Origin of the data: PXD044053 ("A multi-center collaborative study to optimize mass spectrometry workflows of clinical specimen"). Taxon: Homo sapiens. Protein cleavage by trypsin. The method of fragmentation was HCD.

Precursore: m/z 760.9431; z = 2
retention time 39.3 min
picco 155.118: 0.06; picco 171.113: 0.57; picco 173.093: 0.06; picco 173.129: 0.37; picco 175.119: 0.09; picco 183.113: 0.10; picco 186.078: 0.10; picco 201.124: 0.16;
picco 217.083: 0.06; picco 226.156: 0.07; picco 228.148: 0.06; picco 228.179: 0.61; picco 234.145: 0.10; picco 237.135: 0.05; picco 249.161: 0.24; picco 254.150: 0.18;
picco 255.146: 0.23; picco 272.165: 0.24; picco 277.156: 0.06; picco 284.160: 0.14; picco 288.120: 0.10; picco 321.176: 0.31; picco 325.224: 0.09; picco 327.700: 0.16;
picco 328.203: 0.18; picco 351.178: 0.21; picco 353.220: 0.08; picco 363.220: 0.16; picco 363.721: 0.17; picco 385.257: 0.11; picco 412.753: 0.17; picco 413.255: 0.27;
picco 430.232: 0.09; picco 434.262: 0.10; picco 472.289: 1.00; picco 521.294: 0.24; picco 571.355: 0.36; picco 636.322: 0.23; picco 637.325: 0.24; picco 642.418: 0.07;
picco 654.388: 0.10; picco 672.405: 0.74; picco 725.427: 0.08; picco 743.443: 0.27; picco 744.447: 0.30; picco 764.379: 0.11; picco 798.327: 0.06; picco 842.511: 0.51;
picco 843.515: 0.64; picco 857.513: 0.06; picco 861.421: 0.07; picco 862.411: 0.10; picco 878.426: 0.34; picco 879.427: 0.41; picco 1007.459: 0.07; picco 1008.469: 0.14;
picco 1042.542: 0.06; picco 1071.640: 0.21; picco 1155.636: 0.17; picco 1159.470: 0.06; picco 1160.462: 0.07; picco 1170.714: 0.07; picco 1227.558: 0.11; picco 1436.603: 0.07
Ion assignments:
642.418  y5
857.513  y7
1071.640  y9
1170.714  y10
654.388  y11²⁺
351.178  b3
Possible sequences:
1. VNHVTLSQPK(cm)IVK [less likely]
Precursor neutral mass: 1519.872 Da